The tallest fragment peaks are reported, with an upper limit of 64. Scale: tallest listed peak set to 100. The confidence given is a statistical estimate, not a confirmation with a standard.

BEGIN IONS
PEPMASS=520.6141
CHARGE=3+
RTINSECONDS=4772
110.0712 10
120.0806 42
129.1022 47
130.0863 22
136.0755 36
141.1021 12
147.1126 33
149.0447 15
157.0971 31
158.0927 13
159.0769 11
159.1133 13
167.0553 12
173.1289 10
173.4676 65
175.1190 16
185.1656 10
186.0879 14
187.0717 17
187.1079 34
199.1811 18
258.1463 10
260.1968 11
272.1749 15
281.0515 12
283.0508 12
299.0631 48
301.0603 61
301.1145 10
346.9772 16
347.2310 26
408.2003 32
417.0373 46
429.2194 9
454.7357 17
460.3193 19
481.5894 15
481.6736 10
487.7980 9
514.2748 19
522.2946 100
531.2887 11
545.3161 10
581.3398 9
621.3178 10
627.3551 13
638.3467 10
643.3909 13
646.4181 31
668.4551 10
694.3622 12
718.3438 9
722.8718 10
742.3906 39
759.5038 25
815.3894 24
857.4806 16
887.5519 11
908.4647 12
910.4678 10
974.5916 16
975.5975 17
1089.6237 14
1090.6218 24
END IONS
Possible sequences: {"VGENADSQIK[+58.0055]LSIK": "75%", "something unlisted": "25%"}
Observed mass: 1558.820 Da
Matched peaks:
147.1126  y1
260.1968  y2
347.2310  y3
460.3193  y4
646.4181  y5
759.5038  y6
887.5519  y7
974.5916  y8
487.7980  y8^2+
1089.6237  y9
545.3161  y9^2+
157.0971  b2
130.0863  y1-NH3
129.1022  a2
258.1463  a3
301.1145  int(GEN)
975.5975  y8 isotope

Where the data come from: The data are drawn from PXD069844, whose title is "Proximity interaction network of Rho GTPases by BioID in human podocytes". Sample origin: Homo sapiens. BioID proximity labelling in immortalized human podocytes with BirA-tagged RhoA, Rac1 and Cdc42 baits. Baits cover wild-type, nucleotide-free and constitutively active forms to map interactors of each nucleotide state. Digestion: trypsin. Measurements were performed with Orbitrap Fusion as the instrument.